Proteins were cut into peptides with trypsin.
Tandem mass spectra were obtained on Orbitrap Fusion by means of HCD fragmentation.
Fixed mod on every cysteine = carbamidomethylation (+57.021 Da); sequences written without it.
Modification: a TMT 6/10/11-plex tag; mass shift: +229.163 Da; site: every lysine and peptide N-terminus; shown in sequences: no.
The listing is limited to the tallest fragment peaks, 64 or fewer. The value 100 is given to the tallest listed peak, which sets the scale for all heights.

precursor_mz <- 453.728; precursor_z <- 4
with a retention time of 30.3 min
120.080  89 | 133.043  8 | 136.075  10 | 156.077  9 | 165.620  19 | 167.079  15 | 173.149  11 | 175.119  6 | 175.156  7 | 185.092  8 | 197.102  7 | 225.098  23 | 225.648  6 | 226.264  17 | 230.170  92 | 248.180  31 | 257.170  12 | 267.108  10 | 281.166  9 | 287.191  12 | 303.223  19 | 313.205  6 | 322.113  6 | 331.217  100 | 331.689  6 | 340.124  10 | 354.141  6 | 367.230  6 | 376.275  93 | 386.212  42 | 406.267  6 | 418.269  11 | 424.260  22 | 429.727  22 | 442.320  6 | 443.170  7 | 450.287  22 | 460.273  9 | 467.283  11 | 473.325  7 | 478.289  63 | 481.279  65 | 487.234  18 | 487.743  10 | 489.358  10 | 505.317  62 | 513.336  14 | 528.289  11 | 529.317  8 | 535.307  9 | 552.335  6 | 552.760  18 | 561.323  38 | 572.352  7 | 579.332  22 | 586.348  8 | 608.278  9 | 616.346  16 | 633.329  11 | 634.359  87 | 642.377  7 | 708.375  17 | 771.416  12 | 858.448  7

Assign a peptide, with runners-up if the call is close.
TFTEMDSHEEK
Confidence: 0.99
Could also be: none

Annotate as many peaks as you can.
120.080 imm. F
197.102 internal SH-CO
225.098 internal SH
230.170 cleaved tag
267.108 internal HE
303.223 a1
322.113 internal DSH-H2O
331.217 b1
340.124 internal DSH
354.141 internal SHE
376.275 y1
386.212 y4++
429.727 y5++
450.287 a2
460.273 b2-H2O
478.289 b2
505.317 y2
552.760 y7++
561.323 b3-H2O
579.332 b3
608.278 y8-H2O++
616.346 y3-H2O
634.359 y3
708.375 b4
771.416 y4
858.448 y5

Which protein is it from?
Coatomer subunit delta (ARCN1, P48444), residues 132 to 142.

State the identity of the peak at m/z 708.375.
The peak at m/z 708.375 is the ion b4, which here means the first 4 residues (TFTE), charge 1+.

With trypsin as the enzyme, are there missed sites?
Zero.